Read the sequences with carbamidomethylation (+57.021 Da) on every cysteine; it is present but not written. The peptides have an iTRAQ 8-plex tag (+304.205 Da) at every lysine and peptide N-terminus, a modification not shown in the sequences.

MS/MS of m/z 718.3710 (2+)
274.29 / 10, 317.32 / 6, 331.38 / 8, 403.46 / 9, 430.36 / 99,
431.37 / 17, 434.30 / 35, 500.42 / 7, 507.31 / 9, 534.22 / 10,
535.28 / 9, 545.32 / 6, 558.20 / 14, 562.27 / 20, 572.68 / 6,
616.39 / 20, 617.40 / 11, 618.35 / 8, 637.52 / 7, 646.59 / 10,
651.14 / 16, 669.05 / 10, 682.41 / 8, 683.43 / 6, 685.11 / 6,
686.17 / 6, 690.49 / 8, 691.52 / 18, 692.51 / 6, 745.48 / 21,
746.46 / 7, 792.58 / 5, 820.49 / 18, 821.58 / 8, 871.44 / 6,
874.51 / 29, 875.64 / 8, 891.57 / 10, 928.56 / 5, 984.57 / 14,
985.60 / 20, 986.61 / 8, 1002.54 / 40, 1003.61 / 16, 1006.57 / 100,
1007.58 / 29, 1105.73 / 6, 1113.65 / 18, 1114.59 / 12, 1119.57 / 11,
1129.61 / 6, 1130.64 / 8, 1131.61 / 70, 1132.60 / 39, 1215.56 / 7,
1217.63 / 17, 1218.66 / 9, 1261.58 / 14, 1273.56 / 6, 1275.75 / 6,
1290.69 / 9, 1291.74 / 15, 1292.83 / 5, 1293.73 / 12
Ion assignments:
- y3, 317.32
- y4, 430.36
- y6, 616.39
- y7, 745.48
- y8, 874.51
- y9, 1002.54
- b1, 434.30
- b2, 562.27
- b3, 691.52
- b4, 820.49
- b5, 891.57
- b6, 1006.57
- b7, 1119.57
- b9, 1261.58
- y9-18, 984.57
- a4, 792.58
- y4 isotope, 431.37
- b3 isotope, 692.51
- y7 isotope, 746.46
- b4 isotope, 821.58
- y8 isotope, 875.64
- y9 isotope, 1003.61
- b6 isotope, 1007.58
Assignment: EQEEADIAAR, 0.99
Precursor error: +1.2 ppm | Matched intensity: 54% | Bond coverage: 8 of 9 | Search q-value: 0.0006 | Source protein: Sorbin and SH3 domain containing 1 (Sorbs1, A0ABK0LDC1) | Residues: 1068-1077 | Precursor neutral mass: 1434.727 Da

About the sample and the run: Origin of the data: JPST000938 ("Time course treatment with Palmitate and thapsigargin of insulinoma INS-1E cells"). Sample: Rattus rattus. Sample details: material: INS-1E insulinoma cells; strain: INS-1E. Proteins were subjected to digestion with trypsin. Acquired on LTQ Orbitrap Velos with CID. The fragment scans are low resolution (about ±0.5 m/z).